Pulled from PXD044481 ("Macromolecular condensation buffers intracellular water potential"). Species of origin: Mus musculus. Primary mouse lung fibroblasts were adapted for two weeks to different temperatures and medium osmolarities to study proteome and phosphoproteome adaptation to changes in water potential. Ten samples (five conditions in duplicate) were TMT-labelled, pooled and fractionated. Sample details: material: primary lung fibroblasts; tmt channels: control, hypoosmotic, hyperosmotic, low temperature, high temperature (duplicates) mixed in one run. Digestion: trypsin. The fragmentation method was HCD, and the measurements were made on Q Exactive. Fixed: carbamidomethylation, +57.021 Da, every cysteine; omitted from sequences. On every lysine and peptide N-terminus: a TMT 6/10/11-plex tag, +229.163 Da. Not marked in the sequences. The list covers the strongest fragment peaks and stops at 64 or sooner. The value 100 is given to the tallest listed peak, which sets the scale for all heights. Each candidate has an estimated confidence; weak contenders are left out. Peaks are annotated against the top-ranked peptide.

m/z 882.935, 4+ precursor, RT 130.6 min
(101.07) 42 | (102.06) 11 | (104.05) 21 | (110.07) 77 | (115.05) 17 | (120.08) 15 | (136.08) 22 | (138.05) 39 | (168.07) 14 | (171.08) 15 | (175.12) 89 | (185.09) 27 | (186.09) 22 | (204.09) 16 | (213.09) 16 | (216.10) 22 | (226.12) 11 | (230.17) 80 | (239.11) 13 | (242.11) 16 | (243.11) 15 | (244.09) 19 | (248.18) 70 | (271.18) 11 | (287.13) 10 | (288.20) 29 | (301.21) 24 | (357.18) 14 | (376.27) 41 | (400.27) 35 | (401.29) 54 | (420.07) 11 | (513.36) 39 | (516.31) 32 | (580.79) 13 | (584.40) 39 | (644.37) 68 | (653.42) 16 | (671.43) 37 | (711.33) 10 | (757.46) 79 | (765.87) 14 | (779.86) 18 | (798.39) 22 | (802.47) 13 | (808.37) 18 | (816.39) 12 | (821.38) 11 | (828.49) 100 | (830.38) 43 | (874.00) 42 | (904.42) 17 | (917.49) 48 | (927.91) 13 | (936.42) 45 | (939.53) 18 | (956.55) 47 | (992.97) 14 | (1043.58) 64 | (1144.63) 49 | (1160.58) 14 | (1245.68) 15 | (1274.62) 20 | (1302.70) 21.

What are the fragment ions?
[(101.07, "immonium Q"), (102.06, "immonium E"), (104.05, "immonium M"), (110.07, "immonium H"), (115.05, "GG internal"), (175.12, "y1+"), (185.09, "PD-CO internal"), (186.09, "GQ internal"), (213.09, "PD internal"), (216.10, "SQ internal"), (230.17, "intact tag"), (239.11, "HT internal"), (243.11, "GGQ internal"), (244.09, "NE internal"), (271.18, "y2-NH3+"), (287.13, "QGT internal"), (288.20, "y2+"), (301.21, "b1+"), (357.18, "IQD internal"), (400.27, "b2+"), (401.29, "y3+"), (513.36, "b3+"), (516.31, "y4+"), (584.40, "b4+"), (644.37, "y5+"), (653.42, "b5-H2O+"), (671.43, "b5+"), (757.46, "y6+"), (779.86, "b12++"), (802.47, "b6+"), (821.38, "b13-H2O++"), (828.49, "y7+"), (830.38, "b13++"), (917.49, "b7+"), (927.91, "b15-NH3++"), (936.42, "b15++"), (939.53, "y8-NH3+"), (956.55, "y8+"), (992.97, "b16++"), (1043.58, "y9+"), (1144.63, "y10+"), (1160.58, "b9+"), (1245.68, "y11+"), (1274.62, "b10+"), (1302.70, "y12+")]

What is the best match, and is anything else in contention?
AVLASMDNENM(ox)HTPDIGGQGTTSQAIQDIIR 99%

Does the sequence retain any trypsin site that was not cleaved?
None.

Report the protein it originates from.
Isocitrate dehydrogenase [NAD] subunit gamma 1, mitochondrial (Idh3g, P70404), residues 351 to 381.